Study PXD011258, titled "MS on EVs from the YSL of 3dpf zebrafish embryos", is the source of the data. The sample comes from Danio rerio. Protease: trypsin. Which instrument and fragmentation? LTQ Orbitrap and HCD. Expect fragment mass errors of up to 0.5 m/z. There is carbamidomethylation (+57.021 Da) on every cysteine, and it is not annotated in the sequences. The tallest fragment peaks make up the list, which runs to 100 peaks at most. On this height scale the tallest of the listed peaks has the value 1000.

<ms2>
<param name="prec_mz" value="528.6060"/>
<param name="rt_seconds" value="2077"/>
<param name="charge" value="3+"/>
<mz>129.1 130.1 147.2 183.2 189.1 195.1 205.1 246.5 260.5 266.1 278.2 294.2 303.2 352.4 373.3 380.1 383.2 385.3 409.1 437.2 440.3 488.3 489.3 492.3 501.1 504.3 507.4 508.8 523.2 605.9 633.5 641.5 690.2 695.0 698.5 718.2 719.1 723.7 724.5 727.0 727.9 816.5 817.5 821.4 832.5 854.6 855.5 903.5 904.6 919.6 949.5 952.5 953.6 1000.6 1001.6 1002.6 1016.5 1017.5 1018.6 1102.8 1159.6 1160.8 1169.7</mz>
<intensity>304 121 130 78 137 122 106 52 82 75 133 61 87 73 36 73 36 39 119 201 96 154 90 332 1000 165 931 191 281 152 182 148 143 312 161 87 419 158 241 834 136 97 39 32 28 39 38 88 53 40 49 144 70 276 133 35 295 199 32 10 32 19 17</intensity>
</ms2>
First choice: MGNAGHPSSLKPIM[+15.9949]K
Reliability: probable
Other possibilities: MGNAGHPSSLKP[+15.9949]IMK - outside chance
PTMs: oxidation on M14
Molecular formula: C67H114N20O20S2
Theoretical neutral mass: 1582.7960 Da
Backbone bonds with an ion: 13 of 14
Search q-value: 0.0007
What each peak is for the first candidate:
* 727.0 = y14++
* 719.1 = b14++
* 129.1 = y1-H2O+
* 1016.5 = y9+
* 1017.5 = y9+ 13C
* 508.8 = y9++
* 504.3 = y4+
* 698.5 = y13++
* 605.9 = y11++
* 641.5 = y12++
* 952.5 = b10+
* 189.1 = b2+
* 278.2 = y7+++
* 147.2 = y1+
* 303.2 = b3+
* 953.6 = b10+ 13C
* 294.2 = y2+
* 919.6 = y8+
* 385.3 = y10+++
* 373.3 = y6++
* 1159.6 = b12-H2O+
* 821.4 = b9-H2O+
* 832.5 = y7+
* 1160.8 = b12-H2O+ 13C